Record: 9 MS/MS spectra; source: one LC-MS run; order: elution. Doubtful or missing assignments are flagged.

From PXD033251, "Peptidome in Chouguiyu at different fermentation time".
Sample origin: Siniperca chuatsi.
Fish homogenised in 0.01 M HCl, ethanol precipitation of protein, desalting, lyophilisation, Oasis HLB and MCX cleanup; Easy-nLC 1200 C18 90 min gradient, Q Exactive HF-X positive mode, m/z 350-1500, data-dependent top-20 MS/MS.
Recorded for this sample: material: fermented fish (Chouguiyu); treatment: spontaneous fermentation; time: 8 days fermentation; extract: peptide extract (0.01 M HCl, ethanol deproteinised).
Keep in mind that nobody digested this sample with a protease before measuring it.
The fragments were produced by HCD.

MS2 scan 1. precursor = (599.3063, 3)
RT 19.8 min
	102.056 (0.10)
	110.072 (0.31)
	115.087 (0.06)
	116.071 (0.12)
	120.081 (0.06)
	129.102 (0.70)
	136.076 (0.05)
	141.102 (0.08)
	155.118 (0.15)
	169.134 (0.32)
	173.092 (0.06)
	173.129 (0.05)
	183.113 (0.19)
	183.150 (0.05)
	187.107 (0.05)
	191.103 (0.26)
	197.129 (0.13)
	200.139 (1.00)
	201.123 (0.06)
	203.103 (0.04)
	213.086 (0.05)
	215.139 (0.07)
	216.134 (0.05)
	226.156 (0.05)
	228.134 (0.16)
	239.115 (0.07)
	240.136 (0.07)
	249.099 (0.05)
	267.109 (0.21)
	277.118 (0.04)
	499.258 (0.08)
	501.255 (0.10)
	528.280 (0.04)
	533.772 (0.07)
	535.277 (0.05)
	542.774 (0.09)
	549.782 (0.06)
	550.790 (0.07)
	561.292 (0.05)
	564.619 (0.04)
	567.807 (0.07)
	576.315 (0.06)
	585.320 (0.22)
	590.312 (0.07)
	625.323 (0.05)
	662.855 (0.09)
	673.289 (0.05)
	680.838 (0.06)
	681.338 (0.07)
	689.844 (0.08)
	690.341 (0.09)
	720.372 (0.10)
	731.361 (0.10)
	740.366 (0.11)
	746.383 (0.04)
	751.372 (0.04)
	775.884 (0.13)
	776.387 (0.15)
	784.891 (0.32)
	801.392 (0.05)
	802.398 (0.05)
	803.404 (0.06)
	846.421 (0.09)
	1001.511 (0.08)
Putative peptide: NIEDKADRKKMFETA - 90%
Peaks accounted for: 191.103 -> y2 | 662.855 -> y11(2+) | 720.372 -> y12(2+) | 784.891 -> y13(2+) | 561.292 -> y14(3+) | 228.134 -> b2 | 803.404 -> b13(2+) | 173.092 -> y2-H2O | 775.884 -> y13-H2O(2+) | 200.139 -> a2 | 102.056 -> E immonium | 120.081 -> F immonium | 776.387 -> y13-H2O(2+) 13C

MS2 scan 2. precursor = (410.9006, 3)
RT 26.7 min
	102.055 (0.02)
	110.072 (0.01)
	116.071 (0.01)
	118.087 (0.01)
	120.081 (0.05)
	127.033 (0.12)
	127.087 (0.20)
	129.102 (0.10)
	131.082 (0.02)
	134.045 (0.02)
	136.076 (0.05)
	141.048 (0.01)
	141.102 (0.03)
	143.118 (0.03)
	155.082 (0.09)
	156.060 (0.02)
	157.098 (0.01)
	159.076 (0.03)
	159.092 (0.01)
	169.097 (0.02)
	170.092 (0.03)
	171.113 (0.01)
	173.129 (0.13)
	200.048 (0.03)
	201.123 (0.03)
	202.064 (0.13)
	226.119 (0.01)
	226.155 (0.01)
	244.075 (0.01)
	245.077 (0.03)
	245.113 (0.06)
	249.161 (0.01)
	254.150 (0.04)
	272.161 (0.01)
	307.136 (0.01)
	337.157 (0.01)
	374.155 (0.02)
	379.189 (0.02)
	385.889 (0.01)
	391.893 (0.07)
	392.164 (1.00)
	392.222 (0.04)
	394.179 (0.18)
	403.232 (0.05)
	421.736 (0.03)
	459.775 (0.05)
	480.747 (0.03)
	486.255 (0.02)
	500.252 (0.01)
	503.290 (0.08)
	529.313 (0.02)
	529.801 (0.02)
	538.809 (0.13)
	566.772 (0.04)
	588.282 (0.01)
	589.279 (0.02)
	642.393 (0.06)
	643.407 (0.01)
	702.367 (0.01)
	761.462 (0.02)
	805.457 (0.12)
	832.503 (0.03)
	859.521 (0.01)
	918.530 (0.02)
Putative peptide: none found

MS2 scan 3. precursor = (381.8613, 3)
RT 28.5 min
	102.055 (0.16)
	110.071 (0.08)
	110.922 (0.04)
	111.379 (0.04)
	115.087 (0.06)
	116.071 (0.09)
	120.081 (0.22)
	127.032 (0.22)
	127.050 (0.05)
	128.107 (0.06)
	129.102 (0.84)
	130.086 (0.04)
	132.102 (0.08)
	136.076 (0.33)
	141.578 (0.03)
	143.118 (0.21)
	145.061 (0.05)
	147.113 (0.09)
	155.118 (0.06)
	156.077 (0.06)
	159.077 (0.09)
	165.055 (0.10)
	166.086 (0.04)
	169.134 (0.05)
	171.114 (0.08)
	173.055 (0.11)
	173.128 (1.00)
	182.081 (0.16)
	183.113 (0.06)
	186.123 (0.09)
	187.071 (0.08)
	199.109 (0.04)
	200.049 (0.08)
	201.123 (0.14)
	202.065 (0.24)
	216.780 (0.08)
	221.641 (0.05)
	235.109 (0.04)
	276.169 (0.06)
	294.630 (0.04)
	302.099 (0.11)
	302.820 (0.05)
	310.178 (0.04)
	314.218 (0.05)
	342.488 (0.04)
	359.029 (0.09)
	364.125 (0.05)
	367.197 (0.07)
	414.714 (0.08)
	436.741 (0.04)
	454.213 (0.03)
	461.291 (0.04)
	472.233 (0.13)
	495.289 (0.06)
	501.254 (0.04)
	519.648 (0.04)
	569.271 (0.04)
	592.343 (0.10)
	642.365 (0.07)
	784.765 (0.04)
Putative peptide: SLDGEFKGKY - 99%
Peaks accounted for: 182.081 -> y1 | 310.178 -> y2 | 367.197 -> y3 | 495.289 -> y4 | 642.365 -> y5 | 414.714 -> y7(2+) | 472.233 -> y8(2+) | 201.123 -> b2 | 183.113 -> b2-H2O | 173.128 -> a2 | 302.099 -> internal DGE | 314.218 -> internal KGK | 102.055 -> E immonium | 120.081 -> F immonium | 136.076 -> Y immonium

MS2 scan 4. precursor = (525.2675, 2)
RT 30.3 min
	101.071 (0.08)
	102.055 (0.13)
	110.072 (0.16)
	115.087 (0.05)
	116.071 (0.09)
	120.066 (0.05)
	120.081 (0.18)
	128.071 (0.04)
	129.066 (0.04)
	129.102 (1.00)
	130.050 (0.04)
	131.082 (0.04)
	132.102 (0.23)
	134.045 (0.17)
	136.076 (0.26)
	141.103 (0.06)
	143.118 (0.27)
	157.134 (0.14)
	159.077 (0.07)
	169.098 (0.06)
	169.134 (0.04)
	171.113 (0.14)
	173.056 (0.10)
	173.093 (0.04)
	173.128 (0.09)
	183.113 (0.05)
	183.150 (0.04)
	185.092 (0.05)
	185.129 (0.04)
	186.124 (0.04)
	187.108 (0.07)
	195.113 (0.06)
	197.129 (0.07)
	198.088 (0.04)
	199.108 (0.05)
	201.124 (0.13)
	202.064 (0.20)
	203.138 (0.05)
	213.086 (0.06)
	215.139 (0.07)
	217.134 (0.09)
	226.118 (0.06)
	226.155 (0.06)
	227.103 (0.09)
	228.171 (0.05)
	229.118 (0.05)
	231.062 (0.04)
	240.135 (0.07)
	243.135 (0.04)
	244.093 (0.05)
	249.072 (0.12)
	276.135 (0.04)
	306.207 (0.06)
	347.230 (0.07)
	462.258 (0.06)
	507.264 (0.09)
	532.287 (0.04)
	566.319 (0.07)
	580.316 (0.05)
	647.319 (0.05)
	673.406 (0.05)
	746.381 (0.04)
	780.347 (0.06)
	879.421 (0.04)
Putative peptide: GLVKAGFAGDD - 85%; something else - 15%
Peaks accounted for: 134.045 -> y1 | 249.072 -> y2 | 780.347 -> y8 | 879.421 -> y9 | 171.113 -> b2 | 673.406 -> b7 | 231.062 -> y2-H2O | 226.155 -> b5-H2O(2+) | 143.118 -> a2 | 120.081 -> F immonium

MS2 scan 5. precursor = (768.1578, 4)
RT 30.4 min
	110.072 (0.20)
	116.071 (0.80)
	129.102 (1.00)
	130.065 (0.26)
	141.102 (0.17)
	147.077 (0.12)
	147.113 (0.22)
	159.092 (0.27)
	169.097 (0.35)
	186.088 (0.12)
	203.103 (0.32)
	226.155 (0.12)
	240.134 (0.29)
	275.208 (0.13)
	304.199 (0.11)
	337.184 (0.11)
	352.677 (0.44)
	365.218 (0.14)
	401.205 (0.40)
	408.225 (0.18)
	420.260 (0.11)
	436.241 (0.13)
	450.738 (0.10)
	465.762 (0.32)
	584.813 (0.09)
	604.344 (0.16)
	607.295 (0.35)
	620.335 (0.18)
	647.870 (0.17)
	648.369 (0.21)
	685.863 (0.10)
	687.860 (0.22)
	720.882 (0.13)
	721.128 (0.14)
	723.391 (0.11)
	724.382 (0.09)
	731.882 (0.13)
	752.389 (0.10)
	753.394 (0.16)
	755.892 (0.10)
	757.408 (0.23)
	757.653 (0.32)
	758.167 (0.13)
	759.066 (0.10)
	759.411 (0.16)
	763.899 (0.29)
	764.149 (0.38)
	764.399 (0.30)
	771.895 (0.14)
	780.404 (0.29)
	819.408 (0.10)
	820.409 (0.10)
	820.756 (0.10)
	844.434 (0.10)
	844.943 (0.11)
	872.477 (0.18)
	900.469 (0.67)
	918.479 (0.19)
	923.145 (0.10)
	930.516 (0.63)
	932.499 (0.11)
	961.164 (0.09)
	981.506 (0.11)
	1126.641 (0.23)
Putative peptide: not identified

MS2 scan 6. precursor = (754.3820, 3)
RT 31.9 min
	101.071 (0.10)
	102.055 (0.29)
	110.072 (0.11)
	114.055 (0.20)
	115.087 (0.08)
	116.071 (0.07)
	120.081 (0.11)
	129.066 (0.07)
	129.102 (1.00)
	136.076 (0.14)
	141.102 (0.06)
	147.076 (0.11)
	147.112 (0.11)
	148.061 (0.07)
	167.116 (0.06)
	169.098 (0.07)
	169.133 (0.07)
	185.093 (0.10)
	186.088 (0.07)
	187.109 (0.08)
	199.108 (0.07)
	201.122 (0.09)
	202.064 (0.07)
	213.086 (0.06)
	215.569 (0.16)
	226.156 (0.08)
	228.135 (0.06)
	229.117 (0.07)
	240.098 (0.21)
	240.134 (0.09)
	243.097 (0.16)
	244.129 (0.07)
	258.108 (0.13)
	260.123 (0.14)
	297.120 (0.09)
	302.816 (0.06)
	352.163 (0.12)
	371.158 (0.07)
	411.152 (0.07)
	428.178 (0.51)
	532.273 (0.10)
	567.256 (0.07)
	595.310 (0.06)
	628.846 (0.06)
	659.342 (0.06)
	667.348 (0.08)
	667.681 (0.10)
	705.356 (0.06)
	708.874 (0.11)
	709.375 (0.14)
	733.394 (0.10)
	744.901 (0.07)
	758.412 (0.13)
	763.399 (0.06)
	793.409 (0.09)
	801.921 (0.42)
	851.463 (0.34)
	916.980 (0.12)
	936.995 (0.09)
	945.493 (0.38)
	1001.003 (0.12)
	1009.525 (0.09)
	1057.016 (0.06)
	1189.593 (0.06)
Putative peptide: no reliable match

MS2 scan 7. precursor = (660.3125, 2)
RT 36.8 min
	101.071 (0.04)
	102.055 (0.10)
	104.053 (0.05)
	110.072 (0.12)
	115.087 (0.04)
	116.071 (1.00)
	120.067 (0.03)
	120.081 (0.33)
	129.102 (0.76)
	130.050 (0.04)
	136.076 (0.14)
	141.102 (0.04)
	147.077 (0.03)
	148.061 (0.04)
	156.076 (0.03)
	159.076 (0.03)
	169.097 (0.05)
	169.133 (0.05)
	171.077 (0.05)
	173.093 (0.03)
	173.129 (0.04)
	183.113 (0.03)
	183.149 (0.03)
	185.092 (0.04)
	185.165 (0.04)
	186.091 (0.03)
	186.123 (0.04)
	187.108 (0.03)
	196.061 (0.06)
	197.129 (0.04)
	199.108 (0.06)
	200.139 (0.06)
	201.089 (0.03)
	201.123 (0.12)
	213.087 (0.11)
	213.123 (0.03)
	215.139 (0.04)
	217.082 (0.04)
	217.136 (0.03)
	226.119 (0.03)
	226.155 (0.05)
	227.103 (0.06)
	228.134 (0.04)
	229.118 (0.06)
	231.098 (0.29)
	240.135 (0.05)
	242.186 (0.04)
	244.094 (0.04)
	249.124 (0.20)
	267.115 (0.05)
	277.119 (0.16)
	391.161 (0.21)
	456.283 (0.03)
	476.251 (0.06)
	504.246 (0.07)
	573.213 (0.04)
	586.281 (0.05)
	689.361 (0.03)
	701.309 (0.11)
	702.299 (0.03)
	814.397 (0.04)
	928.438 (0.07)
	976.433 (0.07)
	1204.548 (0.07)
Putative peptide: FENLKGGDDLDP - 95%
Peaks accounted for: 116.071 -> y1 | 231.098 -> y2 | 277.119 -> b2 | 391.161 -> b3 | 504.246 -> b4 | 689.361 -> b6 | 976.433 -> b9 | 1204.548 -> b11 | 213.087 -> y2-H2O | 249.124 -> a2 | 476.251 -> a4 | 186.123 -> internal KG | 200.139 -> internal NL-CO | 201.123 -> internal DL-CO | 228.134 -> internal NL | 229.118 -> internal DL | 242.186 -> internal LK | 244.094 -> internal EN | 102.055 -> E immonium | 120.081 -> F immonium

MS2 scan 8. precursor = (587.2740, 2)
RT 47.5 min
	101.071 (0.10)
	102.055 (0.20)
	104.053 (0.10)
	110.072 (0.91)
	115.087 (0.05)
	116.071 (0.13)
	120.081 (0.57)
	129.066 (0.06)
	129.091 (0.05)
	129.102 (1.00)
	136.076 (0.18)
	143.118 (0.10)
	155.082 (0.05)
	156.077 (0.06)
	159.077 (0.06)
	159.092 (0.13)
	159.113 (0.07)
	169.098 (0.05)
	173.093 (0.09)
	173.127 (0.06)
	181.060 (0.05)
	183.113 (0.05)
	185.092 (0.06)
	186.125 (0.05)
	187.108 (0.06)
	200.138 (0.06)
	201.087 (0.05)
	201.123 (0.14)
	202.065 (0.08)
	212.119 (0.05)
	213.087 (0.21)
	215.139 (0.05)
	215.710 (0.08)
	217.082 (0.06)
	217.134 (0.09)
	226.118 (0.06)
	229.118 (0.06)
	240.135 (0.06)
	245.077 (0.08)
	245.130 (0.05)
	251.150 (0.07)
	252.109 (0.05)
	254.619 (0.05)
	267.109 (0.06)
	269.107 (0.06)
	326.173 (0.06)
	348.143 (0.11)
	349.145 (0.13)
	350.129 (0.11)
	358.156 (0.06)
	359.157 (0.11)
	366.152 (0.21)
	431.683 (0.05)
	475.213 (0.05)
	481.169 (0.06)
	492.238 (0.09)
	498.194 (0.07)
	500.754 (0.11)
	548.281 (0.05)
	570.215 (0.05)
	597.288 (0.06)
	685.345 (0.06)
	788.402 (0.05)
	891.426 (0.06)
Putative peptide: not identified

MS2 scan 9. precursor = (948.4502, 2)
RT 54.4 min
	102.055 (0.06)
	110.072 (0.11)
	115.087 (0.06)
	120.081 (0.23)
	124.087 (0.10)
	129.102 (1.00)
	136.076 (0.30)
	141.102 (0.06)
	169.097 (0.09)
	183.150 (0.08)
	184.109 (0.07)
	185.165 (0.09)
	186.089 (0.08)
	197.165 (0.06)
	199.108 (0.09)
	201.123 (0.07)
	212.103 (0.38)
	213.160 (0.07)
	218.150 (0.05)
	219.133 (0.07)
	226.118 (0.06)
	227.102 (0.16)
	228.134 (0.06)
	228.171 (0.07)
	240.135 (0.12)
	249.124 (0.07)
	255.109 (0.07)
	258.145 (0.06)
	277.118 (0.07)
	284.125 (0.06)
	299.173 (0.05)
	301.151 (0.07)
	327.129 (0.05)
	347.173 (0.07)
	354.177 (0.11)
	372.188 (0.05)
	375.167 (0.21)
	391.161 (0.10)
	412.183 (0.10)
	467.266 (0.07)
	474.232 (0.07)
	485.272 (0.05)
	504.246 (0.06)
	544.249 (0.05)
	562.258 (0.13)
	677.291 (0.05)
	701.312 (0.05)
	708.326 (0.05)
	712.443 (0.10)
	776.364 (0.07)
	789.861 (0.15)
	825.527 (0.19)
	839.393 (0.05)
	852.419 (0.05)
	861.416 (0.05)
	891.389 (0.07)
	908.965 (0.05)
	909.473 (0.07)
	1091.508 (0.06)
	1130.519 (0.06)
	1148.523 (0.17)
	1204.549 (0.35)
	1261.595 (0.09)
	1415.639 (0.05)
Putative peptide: FENLKGGDDLDPNYVLS - 90%
Peaks accounted for: 219.133 -> y2 | 277.118 -> b2 | 391.161 -> b3 | 504.246 -> b4 | 861.416 -> b8 | 1204.549 -> b11 | 1415.639 -> b13 | 708.326 -> b13(2+) | 789.861 -> b14(2+) | 839.393 -> b15(2+) | 201.123 -> y2-H2O | 249.124 -> a2 | 327.129 -> internal DPN | 375.167 -> internal PNY | 474.232 -> internal PNYV | 485.272 -> internal ENLK | 102.055 -> E immonium | 120.081 -> F immonium | 136.076 -> Y immonium